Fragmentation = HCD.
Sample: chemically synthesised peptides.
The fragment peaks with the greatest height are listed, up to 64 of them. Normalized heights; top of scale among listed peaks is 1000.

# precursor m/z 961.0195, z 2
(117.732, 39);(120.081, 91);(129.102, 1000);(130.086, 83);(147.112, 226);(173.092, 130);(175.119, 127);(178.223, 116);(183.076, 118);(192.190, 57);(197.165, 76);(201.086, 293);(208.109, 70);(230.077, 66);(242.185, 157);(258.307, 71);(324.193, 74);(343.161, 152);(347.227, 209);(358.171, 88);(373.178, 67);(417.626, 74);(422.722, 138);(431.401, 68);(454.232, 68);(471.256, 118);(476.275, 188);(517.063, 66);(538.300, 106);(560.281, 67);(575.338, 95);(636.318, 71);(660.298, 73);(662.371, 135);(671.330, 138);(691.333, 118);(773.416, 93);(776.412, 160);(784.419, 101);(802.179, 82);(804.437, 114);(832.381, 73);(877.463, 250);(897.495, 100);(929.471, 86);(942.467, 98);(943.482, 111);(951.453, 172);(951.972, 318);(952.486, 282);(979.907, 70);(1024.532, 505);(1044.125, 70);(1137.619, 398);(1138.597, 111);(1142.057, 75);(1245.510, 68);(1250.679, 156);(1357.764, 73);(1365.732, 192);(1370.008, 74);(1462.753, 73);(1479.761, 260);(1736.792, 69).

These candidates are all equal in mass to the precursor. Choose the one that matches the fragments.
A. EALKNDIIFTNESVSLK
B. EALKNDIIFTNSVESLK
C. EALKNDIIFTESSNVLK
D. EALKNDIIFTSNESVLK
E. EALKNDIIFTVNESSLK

Choose B, EALKNDIIFTNSVESLK.

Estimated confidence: 99%
Fragment assignments:
y1+: 147.112
y3+: 347.227
y4+: 476.275
y5+: 575.338
y6+: 662.371
y7+: 776.412
y8+: 877.463
y9+: 1024.532
y10+: 1137.619
y11+: 1250.679
y12+: 1365.732
y13+: 1479.761
y14++: 804.437
b2+: 201.086
b6+: 671.330
b7+: 784.419
b8+: 897.495
y1-H2O+: 129.102
y1-NH3+: 130.086
y2-H2O+: 242.185
y13-NH3+: 1462.753
b2-H2O+: 183.076
b5-H2O+: 538.300
a2+: 173.092
precursor-NH3++: 952.486
ND internal: 230.077
NDI internal: 343.161
KND internal: 358.171
LKND internal: 471.256
imm F: 120.081